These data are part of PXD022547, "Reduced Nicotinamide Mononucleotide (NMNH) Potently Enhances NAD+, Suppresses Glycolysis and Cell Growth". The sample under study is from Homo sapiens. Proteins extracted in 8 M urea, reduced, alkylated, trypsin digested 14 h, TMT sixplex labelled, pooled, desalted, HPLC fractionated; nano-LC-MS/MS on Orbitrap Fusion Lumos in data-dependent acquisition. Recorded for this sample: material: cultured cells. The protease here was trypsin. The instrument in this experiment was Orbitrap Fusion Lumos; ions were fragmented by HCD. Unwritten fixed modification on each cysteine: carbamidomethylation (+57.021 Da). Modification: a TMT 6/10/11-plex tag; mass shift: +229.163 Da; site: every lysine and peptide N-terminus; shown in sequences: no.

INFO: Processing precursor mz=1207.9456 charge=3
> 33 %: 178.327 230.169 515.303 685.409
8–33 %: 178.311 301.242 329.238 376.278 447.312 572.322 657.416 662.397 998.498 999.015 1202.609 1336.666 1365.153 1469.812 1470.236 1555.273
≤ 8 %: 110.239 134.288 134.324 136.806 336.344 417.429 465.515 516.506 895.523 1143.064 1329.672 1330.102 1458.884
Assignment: VADGLPLAASMQEDEQSGRDLQQYQSQAK
Est. probability: 0.90
PTMs: only the fixed ones
Chemical formula: C147[13C]8H251N41[15N]2O54S
Monoisotopic mass: 3620.8146 Da
Error: +0.1 ppm
Backbone bonds with an ion: 7 of 28
Species: Homo sapiens
Measured neutral mass: 3620.815 Da
Order not fixed by the main ion series: A2-D3, P6-Q25, S26-Q27
Ions assigned: 515.303 is b(3); 685.409 is b(5); 230.169 is tag ion; 572.322 is b(4); 329.238 is b(1); 301.242 is a(1); 657.416 is a(5); 376.278 is y(1); 447.312 is y(2); 662.397 is y(4)